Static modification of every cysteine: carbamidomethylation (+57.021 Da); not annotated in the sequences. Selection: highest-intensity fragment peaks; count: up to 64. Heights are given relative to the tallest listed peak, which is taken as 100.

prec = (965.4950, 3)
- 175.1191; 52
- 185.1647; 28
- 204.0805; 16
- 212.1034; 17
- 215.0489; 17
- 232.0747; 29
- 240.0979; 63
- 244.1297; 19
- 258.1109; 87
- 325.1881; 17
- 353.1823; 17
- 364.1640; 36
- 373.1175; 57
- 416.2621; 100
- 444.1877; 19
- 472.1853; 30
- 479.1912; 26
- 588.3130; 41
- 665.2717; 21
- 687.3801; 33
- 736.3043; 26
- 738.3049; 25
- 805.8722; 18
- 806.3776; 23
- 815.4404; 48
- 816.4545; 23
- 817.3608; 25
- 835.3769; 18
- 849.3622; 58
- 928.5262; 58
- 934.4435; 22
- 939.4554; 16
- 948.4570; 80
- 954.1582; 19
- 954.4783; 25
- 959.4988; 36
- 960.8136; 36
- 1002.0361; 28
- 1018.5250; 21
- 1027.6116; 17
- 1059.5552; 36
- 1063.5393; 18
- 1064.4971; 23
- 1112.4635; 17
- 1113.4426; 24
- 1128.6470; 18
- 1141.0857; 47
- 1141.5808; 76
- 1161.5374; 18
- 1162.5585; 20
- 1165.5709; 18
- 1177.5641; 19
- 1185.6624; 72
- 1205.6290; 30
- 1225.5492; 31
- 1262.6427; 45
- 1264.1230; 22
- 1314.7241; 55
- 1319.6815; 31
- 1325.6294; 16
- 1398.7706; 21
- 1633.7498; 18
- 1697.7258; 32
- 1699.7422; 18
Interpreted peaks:
m/z 175.12: y1 +R
m/z 416.26: y4 +GIA
m/z 588.31: y6 +GD
m/z 687.38: y7 +V
m/z 815.44: y8 +Q
m/z 928.53: y9 +L
m/z 1128.65: y11 +TV
m/z 1185.66: y12 +G
m/z 1398.77: y14 +NV
m/z 1059.56: y21(2+)
m/z 1141.09: y22(2+) +Y
m/z 1262.64: y24(2+) +DK
m/z 258.11: b2 +EQ
m/z 805.87: b14(2+)
m/z 934.44: b17(2+) +VGT
m/z 240.10: b2-H2O
m/z 353.18: b3-H2O
m/z 959.50: parent-H2O(3+)
m/z 806.38: b14(2+) iso1
m/z 1141.58: y22(2+) iso1
Matches:
1) EQIDKYDQGVQVANVGTVLQVGDGIAR and a sodium ion in place of a proton (+21.982 Da), position not fixed by the fragments, 90%
Measured neutral mass: 2893.463 Da

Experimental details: The protein sample was treated with trypsin for digestion. For these measurements the instrument was Q Exactive.